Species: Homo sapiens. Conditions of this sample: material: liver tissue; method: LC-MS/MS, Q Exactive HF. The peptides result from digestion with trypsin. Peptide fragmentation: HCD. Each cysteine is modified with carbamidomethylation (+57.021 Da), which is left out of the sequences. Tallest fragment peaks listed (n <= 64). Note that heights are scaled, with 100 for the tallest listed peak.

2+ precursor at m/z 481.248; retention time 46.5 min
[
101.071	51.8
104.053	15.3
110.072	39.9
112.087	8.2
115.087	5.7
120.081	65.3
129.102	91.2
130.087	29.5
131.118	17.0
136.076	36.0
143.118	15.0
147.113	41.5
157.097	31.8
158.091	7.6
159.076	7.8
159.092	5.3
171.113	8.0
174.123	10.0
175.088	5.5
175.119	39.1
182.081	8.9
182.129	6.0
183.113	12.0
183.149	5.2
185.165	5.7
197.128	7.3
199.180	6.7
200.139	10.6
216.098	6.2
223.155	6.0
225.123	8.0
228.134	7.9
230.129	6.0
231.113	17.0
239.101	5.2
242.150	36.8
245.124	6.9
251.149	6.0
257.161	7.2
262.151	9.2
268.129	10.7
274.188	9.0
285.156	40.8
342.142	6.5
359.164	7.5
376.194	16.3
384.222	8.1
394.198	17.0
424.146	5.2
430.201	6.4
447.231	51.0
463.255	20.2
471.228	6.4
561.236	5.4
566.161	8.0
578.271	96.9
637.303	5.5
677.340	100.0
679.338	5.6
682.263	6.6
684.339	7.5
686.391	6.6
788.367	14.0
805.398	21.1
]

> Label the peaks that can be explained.
175.119 -> y1, 262.151 -> y2, 376.194 -> y3, 447.231 -> y4, 578.271 -> y5, 677.340 -> y6, 805.398 -> y7, 157.097 -> b1, 285.156 -> b2, 384.222 -> b3, 158.091 -> y1-NH3, 245.124 -> y2-NH3, 359.164 -> y3-NH3, 430.201 -> y4-NH3, 788.367 -> y7-NH3, 394.198 -> y7-H2O 2+, 268.129 -> b2-NH3, 129.102 -> a1, 257.161 -> a2, 200.139 -> internal QV-CO, 228.134 -> internal QV, 101.071 -> immonium Q, 104.053 -> immonium M, 112.087 -> immonium R-NH3

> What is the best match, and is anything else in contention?
[+43.0058]-LQVMANSR - 99%

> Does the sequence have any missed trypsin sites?
No missed sites.

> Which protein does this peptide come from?
Lysine--tRNA ligase (KARS1, Q15046), residues 154 to 161.